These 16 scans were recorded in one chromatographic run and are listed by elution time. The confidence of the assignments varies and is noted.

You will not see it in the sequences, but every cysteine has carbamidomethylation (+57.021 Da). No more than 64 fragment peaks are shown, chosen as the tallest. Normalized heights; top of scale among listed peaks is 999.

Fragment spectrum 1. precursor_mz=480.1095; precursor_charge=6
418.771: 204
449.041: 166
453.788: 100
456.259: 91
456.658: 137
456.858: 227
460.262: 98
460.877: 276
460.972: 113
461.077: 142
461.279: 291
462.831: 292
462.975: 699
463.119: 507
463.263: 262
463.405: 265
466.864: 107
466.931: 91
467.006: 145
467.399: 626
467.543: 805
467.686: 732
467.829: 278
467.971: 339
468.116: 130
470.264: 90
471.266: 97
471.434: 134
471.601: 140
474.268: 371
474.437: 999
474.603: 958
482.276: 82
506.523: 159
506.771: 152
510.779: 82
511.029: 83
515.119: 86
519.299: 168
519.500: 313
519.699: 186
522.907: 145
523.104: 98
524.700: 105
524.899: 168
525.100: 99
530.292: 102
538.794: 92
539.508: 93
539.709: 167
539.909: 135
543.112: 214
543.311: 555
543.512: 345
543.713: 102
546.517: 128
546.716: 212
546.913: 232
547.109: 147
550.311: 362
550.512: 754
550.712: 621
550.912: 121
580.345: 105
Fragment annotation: 418.771 (y7(2+)), 519.299 (b9-18(2+)), 580.345 (y5)
Best hit: KQSQRTAVRNKIKEENEKKKGKTF
Posterior probability: 0.60

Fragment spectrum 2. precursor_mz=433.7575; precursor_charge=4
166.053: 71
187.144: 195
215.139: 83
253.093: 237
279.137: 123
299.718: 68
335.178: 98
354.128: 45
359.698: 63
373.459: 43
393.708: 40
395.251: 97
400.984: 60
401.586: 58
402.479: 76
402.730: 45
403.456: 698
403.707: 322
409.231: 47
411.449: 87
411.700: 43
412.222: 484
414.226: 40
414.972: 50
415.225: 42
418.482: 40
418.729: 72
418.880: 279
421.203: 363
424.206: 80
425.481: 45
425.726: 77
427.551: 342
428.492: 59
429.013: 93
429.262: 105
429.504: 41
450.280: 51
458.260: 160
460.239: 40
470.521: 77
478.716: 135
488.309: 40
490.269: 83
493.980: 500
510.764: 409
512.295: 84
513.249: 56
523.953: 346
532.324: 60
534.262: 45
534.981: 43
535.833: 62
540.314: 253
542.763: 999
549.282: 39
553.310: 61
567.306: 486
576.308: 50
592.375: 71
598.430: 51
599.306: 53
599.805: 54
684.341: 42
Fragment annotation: 493.980 (y14(3+)), 253.093 (b2), 395.251 (y11(3+)), 592.375 (y11(2+)), 299.718 (y5(2+)), 535.833 (y10(2+)), 532.324 (y15(3+)), 598.430 (y5), 429.504 (precursor-17(4+)), 549.282 (b5)
Best hit: HDPAKLGKTGEPIKKL
Posterior probability: 0.85

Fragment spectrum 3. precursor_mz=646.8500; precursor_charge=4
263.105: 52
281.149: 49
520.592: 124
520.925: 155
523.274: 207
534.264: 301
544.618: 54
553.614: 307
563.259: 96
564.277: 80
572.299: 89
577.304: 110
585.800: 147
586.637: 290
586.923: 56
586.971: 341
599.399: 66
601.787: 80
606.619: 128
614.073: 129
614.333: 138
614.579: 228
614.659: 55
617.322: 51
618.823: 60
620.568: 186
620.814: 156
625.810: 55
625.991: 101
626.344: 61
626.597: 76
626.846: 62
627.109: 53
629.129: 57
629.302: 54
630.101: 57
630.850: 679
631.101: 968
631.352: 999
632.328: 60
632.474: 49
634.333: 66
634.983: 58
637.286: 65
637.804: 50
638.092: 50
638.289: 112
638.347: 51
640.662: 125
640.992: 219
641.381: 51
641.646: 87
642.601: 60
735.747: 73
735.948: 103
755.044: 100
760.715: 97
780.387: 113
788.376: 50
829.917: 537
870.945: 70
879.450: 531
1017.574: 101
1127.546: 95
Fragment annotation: 631.352 (precursor-64(4+)+2i), 631.101 (precursor-64(4+)+i), 630.850 (precursor-64(4+)), 523.274 (b13(3+)), 1017.574 (y8), 572.299 (b14(3+)), 599.399 (b5), 642.601 (precursor-17(4+))
Best hit: SRKVKHIQGDRM[+15.9949]DFPEVERKL
Posterior probability: 0.60

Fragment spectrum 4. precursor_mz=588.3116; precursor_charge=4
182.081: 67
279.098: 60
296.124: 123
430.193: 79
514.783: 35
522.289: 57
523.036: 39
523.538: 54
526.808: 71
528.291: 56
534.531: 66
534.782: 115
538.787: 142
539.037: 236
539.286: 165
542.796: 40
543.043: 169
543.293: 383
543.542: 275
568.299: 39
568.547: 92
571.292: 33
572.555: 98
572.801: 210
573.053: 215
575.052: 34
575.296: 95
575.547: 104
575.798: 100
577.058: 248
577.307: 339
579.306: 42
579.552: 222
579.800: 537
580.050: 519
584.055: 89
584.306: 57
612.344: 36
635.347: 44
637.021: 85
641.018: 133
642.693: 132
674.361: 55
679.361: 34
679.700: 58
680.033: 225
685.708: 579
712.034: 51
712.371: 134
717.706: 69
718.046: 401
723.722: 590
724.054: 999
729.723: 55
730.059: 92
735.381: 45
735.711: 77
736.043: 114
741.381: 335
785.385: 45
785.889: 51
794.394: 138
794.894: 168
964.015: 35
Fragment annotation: 724.054 (b19(3+)+i), 723.722 (b19(3+)), 685.708 (b18(3+)), 741.381 (y19(3+)), 641.018 (y16(3+)), 642.693 (b17(3+)), 296.124 (y2), 584.055 (precursor-17(4+)), 430.193 (b4), 717.706 (y18(3+)), 182.081 (y1), 279.098 (y2-17), 679.700 (y17(3+)+i), 584.306 (precursor-17(4+)+i), 679.361 (y17(3+))
Best hit: KADDEQLKKKVEAKNSLENY
Posterior probability: 0.90

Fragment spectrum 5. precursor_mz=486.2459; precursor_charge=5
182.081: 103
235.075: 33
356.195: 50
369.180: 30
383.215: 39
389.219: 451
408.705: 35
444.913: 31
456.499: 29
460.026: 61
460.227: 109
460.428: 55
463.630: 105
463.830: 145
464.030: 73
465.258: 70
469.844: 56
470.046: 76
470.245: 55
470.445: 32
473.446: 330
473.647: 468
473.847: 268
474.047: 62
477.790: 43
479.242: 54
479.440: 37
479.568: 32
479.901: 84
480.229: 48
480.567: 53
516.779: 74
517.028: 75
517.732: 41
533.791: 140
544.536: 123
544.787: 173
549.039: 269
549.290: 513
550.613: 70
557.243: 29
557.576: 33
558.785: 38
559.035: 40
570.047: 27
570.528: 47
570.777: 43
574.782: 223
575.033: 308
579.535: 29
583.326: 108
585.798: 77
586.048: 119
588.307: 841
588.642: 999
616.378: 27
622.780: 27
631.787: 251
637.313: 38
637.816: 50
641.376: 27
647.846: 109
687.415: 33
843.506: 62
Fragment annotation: 473.647 (precursor-64(5+)+i), 389.219 (y10(3+)), 473.446 (precursor-64(5+)), 473.847 (precursor-64(5+)+2i), 631.787 (b10(2+)), 533.791 (y9(2+)), 647.846 (y11(2+)), 583.326 (y10(2+)), 465.258 (y8(2+)), 474.047 (precursor-64(5+)+3i), 356.195 (y9(3+)), 517.732 (b8(2+)), 235.075 (b2), 622.780 (b10-18(2+))
Best hit: SM[+15.9949]EERKQEVEVHRDGLRAEL
Posterior probability: 0.90

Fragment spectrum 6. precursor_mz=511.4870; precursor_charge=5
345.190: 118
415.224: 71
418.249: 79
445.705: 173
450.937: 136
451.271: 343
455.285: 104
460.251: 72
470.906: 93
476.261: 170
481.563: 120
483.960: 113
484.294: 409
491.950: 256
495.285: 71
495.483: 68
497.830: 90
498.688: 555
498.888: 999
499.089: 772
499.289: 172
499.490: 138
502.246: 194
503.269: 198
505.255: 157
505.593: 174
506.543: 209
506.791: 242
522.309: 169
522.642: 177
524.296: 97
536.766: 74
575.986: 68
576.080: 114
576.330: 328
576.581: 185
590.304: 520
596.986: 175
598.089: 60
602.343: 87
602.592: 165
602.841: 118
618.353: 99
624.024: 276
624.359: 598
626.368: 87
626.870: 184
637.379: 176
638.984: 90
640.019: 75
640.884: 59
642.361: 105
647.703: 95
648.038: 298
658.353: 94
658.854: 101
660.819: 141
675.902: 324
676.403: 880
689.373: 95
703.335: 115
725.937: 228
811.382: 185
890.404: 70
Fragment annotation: 498.888 (precursor-64(5+)+i), 499.089 (precursor-64(5+)+2i), 498.688 (precursor-64(5+)), 491.950 (y13(3+)), 637.379 (b6), 596.986 (y16(3+)), 499.289 (precursor-64(5+)+3i), 602.841 (y10-17(2+)+i), 658.854 (b13-17(2+)), 524.296 (b5), 658.353 (b13-18(2+)), 602.343 (y10-17(2+))
Best hit: RQPAALKEGEVGPM[+15.9949]RRPVLAKSF
Posterior probability: 0.60

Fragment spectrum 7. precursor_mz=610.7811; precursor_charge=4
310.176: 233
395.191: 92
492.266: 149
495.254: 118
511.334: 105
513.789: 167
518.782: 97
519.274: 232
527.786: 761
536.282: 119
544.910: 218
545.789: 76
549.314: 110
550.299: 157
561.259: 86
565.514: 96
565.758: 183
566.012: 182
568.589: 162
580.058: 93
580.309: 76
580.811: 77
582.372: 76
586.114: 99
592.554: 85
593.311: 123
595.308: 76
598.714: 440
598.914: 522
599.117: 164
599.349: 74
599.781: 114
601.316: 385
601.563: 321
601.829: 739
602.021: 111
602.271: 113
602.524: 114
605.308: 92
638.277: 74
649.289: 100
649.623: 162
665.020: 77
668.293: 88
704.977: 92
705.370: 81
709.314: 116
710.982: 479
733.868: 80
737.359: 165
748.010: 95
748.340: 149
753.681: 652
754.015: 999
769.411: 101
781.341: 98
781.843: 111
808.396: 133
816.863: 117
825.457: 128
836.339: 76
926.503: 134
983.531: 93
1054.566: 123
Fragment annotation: 754.015 (b21(3+)+i), 753.681 (b21(3+)), 710.982 (b20(3+)), 310.176 (y2), 544.910 (b15(3+)), 737.359 (y6), 568.589 (b16(3+)), 649.623 (b18(3+)+i), 808.396 (y7), 495.254 (y4), 816.863 (b15(2+)), 709.314 (y19(3+)), 781.843 (b14(2+)+i), 649.289 (b18(3+)), 781.341 (b14(2+)), 395.191 (b4-17), 668.293 (b19(3+))
Best hit: KGEPHVCITM[+15.9949]YGDGAANQGQKY
Posterior probability: 0.90

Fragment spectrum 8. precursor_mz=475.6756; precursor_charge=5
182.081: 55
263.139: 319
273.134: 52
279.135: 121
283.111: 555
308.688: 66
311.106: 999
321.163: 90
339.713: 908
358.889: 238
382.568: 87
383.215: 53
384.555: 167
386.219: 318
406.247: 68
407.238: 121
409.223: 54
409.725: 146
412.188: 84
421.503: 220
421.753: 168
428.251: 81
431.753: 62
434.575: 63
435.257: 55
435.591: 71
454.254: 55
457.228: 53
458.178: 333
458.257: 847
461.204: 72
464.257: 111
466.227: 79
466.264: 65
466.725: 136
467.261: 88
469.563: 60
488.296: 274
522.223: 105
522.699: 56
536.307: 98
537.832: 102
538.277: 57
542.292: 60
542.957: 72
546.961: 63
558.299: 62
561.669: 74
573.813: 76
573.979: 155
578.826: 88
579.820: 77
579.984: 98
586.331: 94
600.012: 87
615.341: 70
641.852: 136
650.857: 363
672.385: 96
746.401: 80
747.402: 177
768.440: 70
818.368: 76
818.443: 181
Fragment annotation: 650.857 (y13(2+)), 488.296 (b9(2+)), 358.889 (b10(3+)), 641.852 (y13-18(2+)), 537.832 (b10(2+)), 536.307 (y10(2+)), 672.385 (b14-17(2+)), 467.261 (y14(3+)), 382.568 (b11(3+)), 579.820 (y11(2+)), 435.591 (b13(3+)+i), 615.341 (y12(2+)), 406.247 (b12(3+)), 308.688 (y5(2+)), 431.753 (b8(2+)), 435.257 (b13(3+))
Best hit: RRIPGAPNLVAASGGGRQRQSLL
Posterior probability: 0.90

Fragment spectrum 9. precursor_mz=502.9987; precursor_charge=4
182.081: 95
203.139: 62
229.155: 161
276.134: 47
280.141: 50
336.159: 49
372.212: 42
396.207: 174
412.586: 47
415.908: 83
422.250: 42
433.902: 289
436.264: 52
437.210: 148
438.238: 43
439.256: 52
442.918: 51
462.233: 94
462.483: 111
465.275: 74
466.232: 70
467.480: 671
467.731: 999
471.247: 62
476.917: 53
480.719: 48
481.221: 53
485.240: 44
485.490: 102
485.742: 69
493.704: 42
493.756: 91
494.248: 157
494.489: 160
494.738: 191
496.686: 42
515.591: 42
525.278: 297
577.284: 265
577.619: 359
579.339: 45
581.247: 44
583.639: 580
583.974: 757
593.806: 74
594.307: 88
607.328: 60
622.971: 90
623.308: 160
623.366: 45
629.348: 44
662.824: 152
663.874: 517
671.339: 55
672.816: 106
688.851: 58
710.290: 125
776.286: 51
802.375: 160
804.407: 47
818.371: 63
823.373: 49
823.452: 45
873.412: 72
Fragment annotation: 467.731 (y16(4+)+i), 467.480 (y16(4+)), 577.619 (y15(3+)+i), 525.278 (y10(2+)), 433.902 (y12(3+)), 577.284 (y15(3+)), 396.207 (y11(3+)), 623.308 (y16(3+)+i), 710.290 (b6), 485.490 (y17(4+)+i), 182.081 (y1), 622.971 (y16(3+)), 594.307 (y11(2+)+i), 593.806 (y11(2+)), 485.742 (y17(4+)+2i), 476.917 (y13(3+)), 481.221 (b8(2+)+i), 439.256 (y8(2+)), 280.141 (b3), 823.373 (b7), 480.719 (b8(2+)), 485.240 (y17(4+)), 581.247 (b5)
Best hit: AAHWDELHGDIAGARARY
Posterior probability: 0.90

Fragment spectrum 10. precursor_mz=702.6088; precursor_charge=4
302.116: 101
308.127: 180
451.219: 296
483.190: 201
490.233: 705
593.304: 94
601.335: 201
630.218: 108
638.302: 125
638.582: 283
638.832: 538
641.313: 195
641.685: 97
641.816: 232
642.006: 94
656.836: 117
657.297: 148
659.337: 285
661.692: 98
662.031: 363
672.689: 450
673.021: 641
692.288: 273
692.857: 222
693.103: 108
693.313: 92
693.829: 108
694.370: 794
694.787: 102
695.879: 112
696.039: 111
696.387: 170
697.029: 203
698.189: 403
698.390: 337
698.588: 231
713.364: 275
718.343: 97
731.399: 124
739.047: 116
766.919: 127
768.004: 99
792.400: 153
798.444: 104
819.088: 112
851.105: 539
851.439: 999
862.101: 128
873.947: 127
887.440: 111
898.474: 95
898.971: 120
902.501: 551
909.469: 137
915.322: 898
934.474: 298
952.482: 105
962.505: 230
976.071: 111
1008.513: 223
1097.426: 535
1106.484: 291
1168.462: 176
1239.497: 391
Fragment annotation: 851.439 (y29(3+)+i), 851.105 (y29(3+)), 1008.513 (y22(2+)), 792.400 (b11), 766.919 (y17(2+)), 731.399 (y16(2+)), 739.047 (y25(3+)), 695.879 (y15(2+)), 593.304 (b8)
Best hit: AGGAPPAAAGAPADEAAAAEAGAGAGGKRPHVL
Posterior probability: 0.60

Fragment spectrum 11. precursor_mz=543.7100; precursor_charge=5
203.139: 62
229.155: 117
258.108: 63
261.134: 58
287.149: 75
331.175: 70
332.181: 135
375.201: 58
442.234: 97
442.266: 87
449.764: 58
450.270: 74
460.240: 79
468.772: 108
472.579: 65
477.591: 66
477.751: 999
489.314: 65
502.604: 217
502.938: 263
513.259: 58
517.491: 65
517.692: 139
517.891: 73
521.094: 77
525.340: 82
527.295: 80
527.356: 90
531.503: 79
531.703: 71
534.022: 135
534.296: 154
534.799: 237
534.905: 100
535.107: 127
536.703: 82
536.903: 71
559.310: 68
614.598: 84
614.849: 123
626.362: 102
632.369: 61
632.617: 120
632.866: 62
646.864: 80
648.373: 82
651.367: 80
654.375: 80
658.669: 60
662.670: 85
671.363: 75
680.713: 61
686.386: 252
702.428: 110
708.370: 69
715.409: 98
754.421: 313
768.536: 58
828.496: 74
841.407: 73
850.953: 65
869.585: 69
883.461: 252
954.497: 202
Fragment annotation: 754.421 (b7-18), 686.386 (y18(3+)), 442.266 (y8-18(2+)), 648.373 (y17(3+)), 850.953 (b15(2+)), 513.259 (b5-17)
Best hit: TSKNVKNLEKVCADLIKGAKEKQL
Posterior probability: 0.60

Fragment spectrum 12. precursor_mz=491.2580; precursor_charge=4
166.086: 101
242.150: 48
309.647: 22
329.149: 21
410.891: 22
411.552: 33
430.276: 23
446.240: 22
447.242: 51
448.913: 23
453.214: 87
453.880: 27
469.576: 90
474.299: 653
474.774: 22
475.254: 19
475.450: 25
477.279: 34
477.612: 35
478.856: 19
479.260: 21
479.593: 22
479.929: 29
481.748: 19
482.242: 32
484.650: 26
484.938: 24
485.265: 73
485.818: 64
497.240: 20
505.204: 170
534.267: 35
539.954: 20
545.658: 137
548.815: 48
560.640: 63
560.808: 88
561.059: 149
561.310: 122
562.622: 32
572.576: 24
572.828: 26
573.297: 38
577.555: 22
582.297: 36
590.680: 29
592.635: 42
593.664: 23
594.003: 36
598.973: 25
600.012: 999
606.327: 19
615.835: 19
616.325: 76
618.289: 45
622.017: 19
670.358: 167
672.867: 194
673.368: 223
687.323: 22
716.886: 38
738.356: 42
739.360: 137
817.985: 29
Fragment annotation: 673.368 (b11(2+)+i), 672.867 (b11(2+)), 505.204 (y4), 616.325 (b10(2+)), 618.289 (y5), 448.913 (b11(3+)), 309.647 (y5(2+))
Best hit: VEEPRHIEIQIIADHY
Posterior probability: 0.60

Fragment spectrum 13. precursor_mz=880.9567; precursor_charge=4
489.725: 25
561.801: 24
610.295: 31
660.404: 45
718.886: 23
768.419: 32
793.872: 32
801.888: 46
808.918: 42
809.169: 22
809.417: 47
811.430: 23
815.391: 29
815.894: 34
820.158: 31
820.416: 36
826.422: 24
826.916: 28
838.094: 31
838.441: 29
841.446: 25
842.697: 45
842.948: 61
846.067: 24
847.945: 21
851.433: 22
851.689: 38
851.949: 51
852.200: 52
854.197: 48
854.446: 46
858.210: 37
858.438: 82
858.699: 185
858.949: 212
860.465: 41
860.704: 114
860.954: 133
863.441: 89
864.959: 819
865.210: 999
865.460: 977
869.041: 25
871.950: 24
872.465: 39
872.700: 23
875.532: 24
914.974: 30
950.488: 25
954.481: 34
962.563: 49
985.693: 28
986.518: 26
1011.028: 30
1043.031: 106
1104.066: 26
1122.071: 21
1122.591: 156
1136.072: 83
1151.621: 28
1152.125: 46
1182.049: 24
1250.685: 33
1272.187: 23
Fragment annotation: 865.210 (precursor-64(4+)+i), 865.460 (precursor-64(4+)+2i), 864.959 (precursor-64(4+)), 1122.591 (y10), 1043.031 (b21(2+)), 1136.072 (b22(2+)), 858.438 (b17(2+)), 962.563 (y9), 1152.125 (y21(2+)+i), 801.888 (b16(2+)), 660.404 (y6), 954.481 (b27(3+)), 1250.685 (y11), 610.295 (b12(2+)), 914.974 (b18(2+)), 838.441 (y15-17(2+)), 1151.621 (y21(2+)), 489.725 (b9(2+)), 841.446 (y31(4+)), 950.488 (b19(2+)), 875.532 (y8), 561.801 (y10(2+)), 1272.187 (y24(2+)), 811.430 (y14(2+)), 718.886 (y12(2+))
Best hit: SAM[+15.9949]GRRSSELGAPQSAIIAANWKCSSKTLRSIA
Posterior probability: 0.90

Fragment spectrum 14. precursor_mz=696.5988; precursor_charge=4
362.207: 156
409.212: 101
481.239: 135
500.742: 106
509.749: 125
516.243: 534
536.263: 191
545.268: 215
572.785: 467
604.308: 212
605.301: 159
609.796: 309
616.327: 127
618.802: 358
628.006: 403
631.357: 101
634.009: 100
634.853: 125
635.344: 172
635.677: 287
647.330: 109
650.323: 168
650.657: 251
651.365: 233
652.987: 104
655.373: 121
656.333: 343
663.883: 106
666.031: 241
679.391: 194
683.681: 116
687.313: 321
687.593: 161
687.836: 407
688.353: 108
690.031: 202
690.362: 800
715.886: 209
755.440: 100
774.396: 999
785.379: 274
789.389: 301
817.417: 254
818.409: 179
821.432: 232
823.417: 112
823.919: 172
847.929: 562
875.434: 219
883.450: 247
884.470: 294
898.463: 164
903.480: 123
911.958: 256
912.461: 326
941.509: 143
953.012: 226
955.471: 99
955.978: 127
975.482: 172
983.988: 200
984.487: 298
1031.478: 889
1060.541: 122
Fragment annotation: 774.396 (y14(2+)), 847.929 (y15(2+)), 618.802 (b14(2+)), 656.333 (y19(3+)), 912.461 (y17(2+)+i), 609.796 (b14-18(2+)), 984.487 (y19(2+)+i), 911.958 (y17(2+)), 817.417 (b9), 883.450 (y16(2+)), 545.268 (b13(2+)), 983.988 (y19(2+)), 536.263 (b13-18(2+)), 481.239 (b11(2+)), 955.978 (y18(2+)+i), 509.749 (b12(2+)), 500.742 (b12-18(2+)), 409.212 (y4), 955.471 (y18(2+))
Best hit: AASSRSSAVGSGAFPTPELVEVHHAGVY
Posterior probability: 0.90

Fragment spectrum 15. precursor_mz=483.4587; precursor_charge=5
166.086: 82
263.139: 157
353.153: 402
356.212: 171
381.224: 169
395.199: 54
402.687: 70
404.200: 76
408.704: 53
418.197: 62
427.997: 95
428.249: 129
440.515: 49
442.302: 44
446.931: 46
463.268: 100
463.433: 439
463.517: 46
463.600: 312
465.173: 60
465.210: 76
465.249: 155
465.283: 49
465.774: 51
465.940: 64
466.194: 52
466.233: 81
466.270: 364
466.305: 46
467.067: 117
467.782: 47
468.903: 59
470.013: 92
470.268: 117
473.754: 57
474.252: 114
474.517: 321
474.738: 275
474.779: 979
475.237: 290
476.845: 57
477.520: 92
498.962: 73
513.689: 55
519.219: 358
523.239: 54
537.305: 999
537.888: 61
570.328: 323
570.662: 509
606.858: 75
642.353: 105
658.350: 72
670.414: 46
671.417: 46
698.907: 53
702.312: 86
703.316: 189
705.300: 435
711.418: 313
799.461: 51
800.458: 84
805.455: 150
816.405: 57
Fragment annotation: 537.305 (b15(3+)), 570.662 (b16(3+)+i), 705.300 (y5), 353.153 (y5(2+)), 519.219 (y4), 570.328 (b16(3+)), 805.455 (b15(2+)), 498.962 (b14(3+)), 402.687 (y6(2+)), 465.940 (b13(3+)), 446.931 (b12(3+))
Best hit: TTDKTRRGVPILGVDVWEHAY
Posterior probability: 0.90

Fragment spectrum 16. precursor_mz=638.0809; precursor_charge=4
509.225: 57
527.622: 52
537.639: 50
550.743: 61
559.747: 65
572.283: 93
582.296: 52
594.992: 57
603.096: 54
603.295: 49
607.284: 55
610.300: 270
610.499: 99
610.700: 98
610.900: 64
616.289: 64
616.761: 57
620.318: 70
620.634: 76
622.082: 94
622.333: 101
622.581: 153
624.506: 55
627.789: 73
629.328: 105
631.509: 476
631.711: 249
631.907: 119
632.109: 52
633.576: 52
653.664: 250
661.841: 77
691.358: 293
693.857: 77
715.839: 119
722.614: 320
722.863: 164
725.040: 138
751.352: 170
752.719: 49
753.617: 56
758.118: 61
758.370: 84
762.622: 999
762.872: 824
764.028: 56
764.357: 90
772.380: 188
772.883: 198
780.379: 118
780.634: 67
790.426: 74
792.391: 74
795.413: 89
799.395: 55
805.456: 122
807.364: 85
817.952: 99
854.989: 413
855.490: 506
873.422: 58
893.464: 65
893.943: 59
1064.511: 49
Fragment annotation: 772.883 (b14(2+)+i), 772.380 (b14(2+)), 622.581 (precursor-64(4+)+2i), 715.839 (b13(2+)), 622.333 (precursor-64(4+)+i), 622.082 (precursor-64(4+)), 795.413 (b22(3+)), 893.464 (y8), 633.576 (precursor-18(4+)), 752.719 (b21(3+)), 603.295 (b5)
Best hit: VEAM[+15.9949]RREAAAAEELIEAEKAAKF
Posterior probability: 0.90

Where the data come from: The sample was prepared from Chlamydomonas reinhardtii. Co-fractionation and crosslinking mass spectrometry to discover conserved protein complexes in Chlamydomonas reinhardtii. A native cell extract was separated by size exclusion chromatography. Each fraction was crosslinked with DSSO and digested with trypsin or chymotrypsin, and each digest was run twice. The sample: run type: fraction series; strain: UTEX 90; material: whole-cell native extract; treatment: DSSO crosslinking (0.5 mM, 1 hour); extract: size exclusion chromatography fraction of native extract; fraction: SEC fraction 16. The enzyme used for digestion was chymotrypsin. The peptide ions were fragmented by CID; the mass spectrometer was Orbitrap Fusion Lumos.